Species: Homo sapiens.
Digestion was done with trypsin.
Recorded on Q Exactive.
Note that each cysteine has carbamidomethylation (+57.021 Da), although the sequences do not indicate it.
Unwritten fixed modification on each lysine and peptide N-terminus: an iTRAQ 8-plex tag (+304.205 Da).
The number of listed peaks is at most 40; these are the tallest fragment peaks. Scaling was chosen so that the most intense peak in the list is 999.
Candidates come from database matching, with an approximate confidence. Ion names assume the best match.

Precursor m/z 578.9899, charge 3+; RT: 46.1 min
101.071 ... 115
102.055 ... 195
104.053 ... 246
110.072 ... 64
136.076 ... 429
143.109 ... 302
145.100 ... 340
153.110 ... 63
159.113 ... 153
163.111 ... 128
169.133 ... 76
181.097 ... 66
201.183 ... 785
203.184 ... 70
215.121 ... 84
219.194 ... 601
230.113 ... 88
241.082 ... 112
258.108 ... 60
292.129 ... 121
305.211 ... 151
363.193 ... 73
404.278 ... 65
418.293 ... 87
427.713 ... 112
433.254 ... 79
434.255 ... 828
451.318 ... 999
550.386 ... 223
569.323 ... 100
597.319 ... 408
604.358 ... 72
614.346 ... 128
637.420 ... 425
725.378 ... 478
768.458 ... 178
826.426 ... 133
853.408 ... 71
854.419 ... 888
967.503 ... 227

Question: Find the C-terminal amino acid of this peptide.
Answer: K, that is, lysine.

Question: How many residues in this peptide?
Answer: 9 residues in total.

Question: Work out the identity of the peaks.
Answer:
- y(1) +K, 451.32
- y(2) +V, 550.39
- y(3) +S, 637.42
- y(4) +M, 768.46
- b(1) +E, 434.26
- b(2) +Y, 597.32
- b(3) +Q, 725.38
- b(4) +E, 854.42
- b(5) +L, 967.50
- a(2), 569.32
- a(4), 826.43
- internal-QE-CO, 230.11
- internal-QE, 258.11
- internal-YQ, 292.13
- immonium Q, 101.07
- immonium E, 102.06
- immonium M, 104.05
- immonium Y, 136.08
- whole tag, 305.21

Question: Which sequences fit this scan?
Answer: EYQELMSVK 0.99

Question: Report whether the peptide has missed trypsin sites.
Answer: Zero missed sites.

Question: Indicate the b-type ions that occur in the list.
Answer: b1, b2, b3, b4 and b5.